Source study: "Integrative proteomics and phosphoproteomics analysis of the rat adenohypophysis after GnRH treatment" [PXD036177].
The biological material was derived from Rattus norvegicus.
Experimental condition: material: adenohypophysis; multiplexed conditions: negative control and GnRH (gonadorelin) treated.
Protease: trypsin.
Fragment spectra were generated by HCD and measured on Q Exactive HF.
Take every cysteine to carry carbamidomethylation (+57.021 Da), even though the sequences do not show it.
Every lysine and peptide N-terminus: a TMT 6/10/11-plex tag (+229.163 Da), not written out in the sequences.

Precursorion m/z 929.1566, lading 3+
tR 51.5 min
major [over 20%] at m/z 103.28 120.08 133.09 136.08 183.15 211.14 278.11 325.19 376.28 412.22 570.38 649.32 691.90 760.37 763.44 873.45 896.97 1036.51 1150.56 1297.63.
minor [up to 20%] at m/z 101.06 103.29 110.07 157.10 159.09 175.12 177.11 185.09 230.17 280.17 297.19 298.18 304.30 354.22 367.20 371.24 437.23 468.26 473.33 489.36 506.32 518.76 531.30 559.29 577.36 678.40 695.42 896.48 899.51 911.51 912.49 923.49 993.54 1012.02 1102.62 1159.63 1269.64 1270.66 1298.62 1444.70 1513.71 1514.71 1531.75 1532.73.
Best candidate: YIAWPLQ[Deamidated]GWQATFGGGDHPPK, 85%
Mods: deamidation on Q7 | Formula: C127[13C]8H191N29[15N]2O33 | Intensity explained: 18% | Backbone bonds with an ion: 9 of 20 | Protein match: Glutathione S-transferase class-mu 26 kDa isozyme (P08515) | Species: Schistosoma japonicum | Observed mass: 2784.448 Da
Assigned peaks: y1+ (376.28), y2+ (473.33), y3+ (570.38), y8+ (993.54), y17++ (1012.02), b2+ (506.32), b3+ (577.36), b4+ (763.44), b7+ (1102.62), b8+ (1159.63), p-NH3+++ (923.49), Imm-H (110.07), Imm-F (120.08), Imm-Y (136.08), Imm-W (159.09), intact tag (230.17)